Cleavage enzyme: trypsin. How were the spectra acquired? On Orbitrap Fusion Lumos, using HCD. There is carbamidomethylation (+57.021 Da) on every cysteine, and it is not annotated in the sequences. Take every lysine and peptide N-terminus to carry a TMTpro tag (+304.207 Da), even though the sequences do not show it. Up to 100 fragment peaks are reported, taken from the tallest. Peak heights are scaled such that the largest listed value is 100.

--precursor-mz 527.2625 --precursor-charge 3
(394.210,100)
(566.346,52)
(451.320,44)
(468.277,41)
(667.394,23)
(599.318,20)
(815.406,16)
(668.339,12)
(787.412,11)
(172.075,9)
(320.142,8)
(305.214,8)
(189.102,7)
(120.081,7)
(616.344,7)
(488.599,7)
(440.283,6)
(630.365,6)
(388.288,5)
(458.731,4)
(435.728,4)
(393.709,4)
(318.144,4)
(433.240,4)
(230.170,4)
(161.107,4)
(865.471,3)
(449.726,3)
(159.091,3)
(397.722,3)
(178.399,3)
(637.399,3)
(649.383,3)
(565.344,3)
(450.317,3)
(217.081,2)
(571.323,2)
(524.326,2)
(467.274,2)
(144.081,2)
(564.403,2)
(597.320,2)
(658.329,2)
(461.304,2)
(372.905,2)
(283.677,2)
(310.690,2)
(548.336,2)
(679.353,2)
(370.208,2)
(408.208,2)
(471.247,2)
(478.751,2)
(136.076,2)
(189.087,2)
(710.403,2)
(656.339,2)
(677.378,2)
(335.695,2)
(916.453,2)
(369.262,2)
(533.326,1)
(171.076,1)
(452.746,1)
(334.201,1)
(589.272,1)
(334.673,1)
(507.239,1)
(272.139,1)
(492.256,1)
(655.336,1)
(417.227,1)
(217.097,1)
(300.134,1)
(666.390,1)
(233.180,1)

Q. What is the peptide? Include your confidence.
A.
  YMS[Phospho]FTDK (prob. 99%)

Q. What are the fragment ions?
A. 451.320 y(1) +K; 566.346 y(2) +D; 283.677 y(2)(2+); 667.394 y(3) +T; 334.201 y(3)(2+); 468.277 b(1) +Y; 599.318 b(2) +M; 548.336 y(2)-H2O; 649.383 y(3)-H2O; 668.339 b(3)-H3PO4; 815.406 b(4)-H3PO4; 916.453 b(5)-H3PO4; 440.283 a(1); 571.323 a(2); 189.087 int. TD-CO; 217.081 int. TD; 120.081 Imm-F; 136.076 Imm-Y; 305.214 tag ion

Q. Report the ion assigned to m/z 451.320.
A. At m/z 451.320 the ion is y(1), which denotes the last residue (K), charge 1+.